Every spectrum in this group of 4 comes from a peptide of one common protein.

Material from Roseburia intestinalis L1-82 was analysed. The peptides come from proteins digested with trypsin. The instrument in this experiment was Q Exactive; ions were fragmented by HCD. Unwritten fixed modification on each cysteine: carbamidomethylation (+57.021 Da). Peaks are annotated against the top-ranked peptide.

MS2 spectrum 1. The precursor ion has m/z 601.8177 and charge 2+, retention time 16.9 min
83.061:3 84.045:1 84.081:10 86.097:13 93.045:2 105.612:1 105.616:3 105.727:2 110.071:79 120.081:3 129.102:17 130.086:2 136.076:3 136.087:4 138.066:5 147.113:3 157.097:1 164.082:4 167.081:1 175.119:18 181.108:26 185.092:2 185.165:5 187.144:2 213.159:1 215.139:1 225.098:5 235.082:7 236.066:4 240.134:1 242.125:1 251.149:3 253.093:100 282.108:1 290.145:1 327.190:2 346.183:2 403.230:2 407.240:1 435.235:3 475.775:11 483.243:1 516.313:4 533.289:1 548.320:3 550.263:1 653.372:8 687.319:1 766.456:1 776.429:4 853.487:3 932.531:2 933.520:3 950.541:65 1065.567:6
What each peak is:
ion	m/z
y_1 +R	175.119
y_2 +D	290.145
y_3 +I	403.230
y_4 +L	516.313
y_5 +H	653.372
y_5^2	327.190
y_6 +I	766.456
y_7 +S	853.487
y_8 +P	950.541
y_8^2	475.775
y_9 +D	1065.567
y_9^2	533.289
b_2 +HD	253.093
b_5 +PSI	550.263
b_6 +H	687.319
y_8-18	932.531
y_8-17	933.520
b_2-18	235.082
a_2	225.098
int PS-28	157.097
int PS-18	167.081
int PS	185.092
int IH	251.149
int PSIH	435.235
int PSIHL	548.320
imm(L/I)	86.097
imm(H)	110.071
Candidates:
#1 HDPSIHLIDR, 0.99

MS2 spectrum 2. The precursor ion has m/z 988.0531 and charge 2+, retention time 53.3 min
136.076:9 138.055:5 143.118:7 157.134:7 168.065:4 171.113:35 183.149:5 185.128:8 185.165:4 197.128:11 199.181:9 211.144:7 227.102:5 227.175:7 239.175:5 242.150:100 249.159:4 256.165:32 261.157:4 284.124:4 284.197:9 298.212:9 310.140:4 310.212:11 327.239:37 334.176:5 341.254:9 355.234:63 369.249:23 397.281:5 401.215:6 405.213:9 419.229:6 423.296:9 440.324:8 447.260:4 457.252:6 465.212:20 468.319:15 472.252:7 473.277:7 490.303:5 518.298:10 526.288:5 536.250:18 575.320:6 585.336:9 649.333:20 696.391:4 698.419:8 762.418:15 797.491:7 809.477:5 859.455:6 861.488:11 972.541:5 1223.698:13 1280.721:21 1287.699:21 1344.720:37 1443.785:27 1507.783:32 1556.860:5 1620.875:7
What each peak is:
ion	m/z
y_2 +NK	261.157
y_4 +GM(ox)	465.212
y_5 +A	536.250
y_6 +L	649.333
y_7 +I	762.418
y_8 +V	861.488
y_12	1287.699
y_13 +G	1344.720
y_14 +Y	1507.783
y_15 +I	1620.875
b_2 +VA	171.113
b_3 +A	242.150
b_4 +L	355.234
b_5 +I	468.319
y_4-64	401.215
y_5-64	472.252
y_6-64	585.336
y_7-64	698.419
y_8-64	797.491
y_12-64	1223.698
y_13-64	1280.721
y_14-64	1443.785
y_15-64	1556.860
a_2	143.118
a_4	327.239
a_5	440.324
int AL-28	157.134
int AL	185.128
int LI-28	199.181
int PE	227.102
int LI	227.175
int AAL	256.165
int GPE	284.124
int ALI	298.212
int IYG	334.176
int AALI	369.249
int VILA	397.281
int LIYG	447.260
int PETVV	526.288
imm(Y)	136.076
Candidates:
#1 VAALIYGPETVVILAGM(ox)NK, 0.99

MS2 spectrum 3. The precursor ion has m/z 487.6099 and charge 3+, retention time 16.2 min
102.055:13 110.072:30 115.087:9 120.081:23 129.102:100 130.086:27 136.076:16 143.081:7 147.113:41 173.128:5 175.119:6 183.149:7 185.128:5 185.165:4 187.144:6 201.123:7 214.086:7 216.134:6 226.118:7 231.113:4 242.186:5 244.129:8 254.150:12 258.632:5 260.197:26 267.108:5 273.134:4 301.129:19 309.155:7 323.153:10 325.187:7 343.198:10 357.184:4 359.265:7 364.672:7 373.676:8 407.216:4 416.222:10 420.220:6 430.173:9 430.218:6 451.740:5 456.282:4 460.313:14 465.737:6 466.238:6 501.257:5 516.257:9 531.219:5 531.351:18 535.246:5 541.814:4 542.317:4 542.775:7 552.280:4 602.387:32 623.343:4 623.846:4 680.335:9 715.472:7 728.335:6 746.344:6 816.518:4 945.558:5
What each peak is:
ion	m/z
y_1 +K	147.113
y_2 +I	260.197
y_3 +V	359.265
y_4 +T	460.313
y_5 +A	531.351
y_6 +A	602.387
y_7 +L	715.472
y_8 +T	816.518
y_9 +E	945.558
y_10^2 +H	541.814
y_11^2 +Y	623.343
b_2 +SK	216.134
b_4 +YH	516.257
b_4^2	258.632
b_5^2 +E	323.153
b_6 +T	746.344
b_6^2	373.676
b_7^2 +L	430.218
b_8^2 +A	465.737
b_9^2 +A	501.257
y_1-18	129.102
y_1-17	130.086
y_2-18	242.186
b_6-18	728.335
b_6-18^2	364.672
b_10-18^2	542.775
int AA-28	115.087
int AA	143.081
int TV-28	173.128
int LA	185.128
int TV	201.123
int AAT-18	226.118
int AAT	244.129
int HE	267.108
int YH-28	273.134
int YH	301.129
int AATV	343.198
int YHE	430.173
int YHET	531.219
imm(E)	102.055
imm(H)	110.072
imm(Y)	136.076
b_8^2+i	466.238
y_10^2+i	542.317
y_11^2+i	623.846
Candidates:
#1 SKYHETLAATVIK, 0.99

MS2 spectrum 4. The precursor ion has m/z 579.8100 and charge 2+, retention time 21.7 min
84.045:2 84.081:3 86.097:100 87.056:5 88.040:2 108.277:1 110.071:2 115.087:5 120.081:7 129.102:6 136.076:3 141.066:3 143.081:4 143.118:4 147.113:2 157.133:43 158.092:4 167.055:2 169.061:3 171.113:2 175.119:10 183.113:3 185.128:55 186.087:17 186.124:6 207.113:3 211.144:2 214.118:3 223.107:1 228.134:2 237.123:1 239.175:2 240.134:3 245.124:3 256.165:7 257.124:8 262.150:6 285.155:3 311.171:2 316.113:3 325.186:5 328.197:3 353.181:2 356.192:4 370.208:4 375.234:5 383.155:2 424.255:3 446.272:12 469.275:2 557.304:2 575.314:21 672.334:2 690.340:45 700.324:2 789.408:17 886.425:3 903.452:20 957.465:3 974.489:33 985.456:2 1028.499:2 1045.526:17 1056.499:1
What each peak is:
ion	m/z
y_1 +R	175.119
y_2 +S	262.150
y_3 +L	375.234
y_4 +A	446.272
y_5 +E	575.314
y_6 +D	690.340
y_7 +V	789.408
y_8 +N	903.452
y_9 +A	974.489
y_10 +A	1045.526
b_2 +IA	185.128
b_3 +A	256.165
b_4 +N	370.208
b_5 +V	469.275
y_1-17	158.092
y_2-17	245.124
y_5-18	557.304
y_6-18	672.334
y_8-17	886.425
y_9-17	957.465
y_10-17	1028.499
b_4-17	353.181
a_2	157.133
int AA-28	115.087
int AA	143.081
int AN	186.087
int NV-28	186.124
int NV	214.118
int AAN	257.124
int ANV	285.155
int DEA	316.113
int AANV	356.192
imm(E-18)	84.045
imm(L/I)	86.097
imm(N)	87.056
imm(D)	88.040
Candidates:
#1 IAANVDEALSR, 0.99

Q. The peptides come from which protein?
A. LUD domain-containing protein (RIL182_01604, C7G828).

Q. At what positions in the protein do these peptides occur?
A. SKYHETLAATVIK (6-18), HDPSIHLIDR (69-78), VAALIYGPETVVILAGMNK (123-141), IAANVDEALSR (142-152).

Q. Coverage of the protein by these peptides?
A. Out of 213 residues, 53; that is 25%.